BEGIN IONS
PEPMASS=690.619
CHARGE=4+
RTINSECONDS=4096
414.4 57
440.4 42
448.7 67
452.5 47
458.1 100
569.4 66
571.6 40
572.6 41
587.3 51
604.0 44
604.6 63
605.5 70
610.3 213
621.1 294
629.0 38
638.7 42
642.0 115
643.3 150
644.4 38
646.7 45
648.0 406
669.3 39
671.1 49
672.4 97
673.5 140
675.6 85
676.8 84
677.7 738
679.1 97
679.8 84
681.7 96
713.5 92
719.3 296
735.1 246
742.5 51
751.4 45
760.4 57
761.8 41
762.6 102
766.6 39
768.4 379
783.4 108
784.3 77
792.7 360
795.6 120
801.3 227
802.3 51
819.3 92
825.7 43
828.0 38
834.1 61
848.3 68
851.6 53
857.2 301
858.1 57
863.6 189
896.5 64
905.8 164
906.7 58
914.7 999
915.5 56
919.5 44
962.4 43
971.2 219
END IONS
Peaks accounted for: 673.5 = y6+, 677.7 = y12++, 735.1 = y13++, 792.7 = y14++, 857.2 = y15++, 914.7 = y16++, 648.0 = y17+++, 719.3 = y19+++, 768.4 = y20+++, 458.1 = b5+, 819.3 = b8+, 783.4 = y7-H2O+ or y14-H2O++, 971.2 = y17++ or b18-H2O++
Sequences that fit:
* ATSVVFTLLDEDNNPIQTQTKPVTK (confidence 99%)
Modified residues: none | Chemical formula: C121H199N31O42 | Intensity explained: 52% | Bond coverage: 9 of 24 | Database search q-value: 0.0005 | From protein: SCO-spondin (CGI_10022621, K1RAN3)

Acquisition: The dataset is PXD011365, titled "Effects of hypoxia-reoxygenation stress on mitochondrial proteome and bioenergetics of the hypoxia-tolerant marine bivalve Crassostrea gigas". Sample organism: Magallana gigas. Proteins were cut into peptides with trypsin. Method used for fragmentation: CID. Fragments were measured at unit resolution, so match them within 0.5 m/z.